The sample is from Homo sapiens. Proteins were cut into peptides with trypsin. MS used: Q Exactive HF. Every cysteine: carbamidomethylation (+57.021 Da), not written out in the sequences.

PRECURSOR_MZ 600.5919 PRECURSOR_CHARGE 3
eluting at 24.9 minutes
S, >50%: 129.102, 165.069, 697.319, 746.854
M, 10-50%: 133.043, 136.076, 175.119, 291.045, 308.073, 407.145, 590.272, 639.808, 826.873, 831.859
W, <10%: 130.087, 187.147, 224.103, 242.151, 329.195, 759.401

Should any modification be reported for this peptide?
Yes. What should be reported: oxidation on M1.

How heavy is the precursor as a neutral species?
Using (m/z − 1.00728) × 3, the mass is 1798.754 Da.

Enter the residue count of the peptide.
A total of 14 residues.

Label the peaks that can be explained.
175.119 = y_1; 329.195 = y_3; 590.272 = y_9^2; 639.808 = y_10^2; 697.319 = y_11^2; 746.854 = y_12^2; 826.873 = y_13^2; 308.073 = b_2; 407.145 = b_3; 759.401 = y_6-17; 133.043 = imm(C(cam)); 136.076 = imm(Y)

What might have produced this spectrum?
M[Oxidation]CVDVNECQRYPGR (confidence 99%)

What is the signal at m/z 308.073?
Identity of m/z 308.073: b_2 - the first 2 residues (MC), charge 1+.

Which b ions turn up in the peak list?
b2 and b3.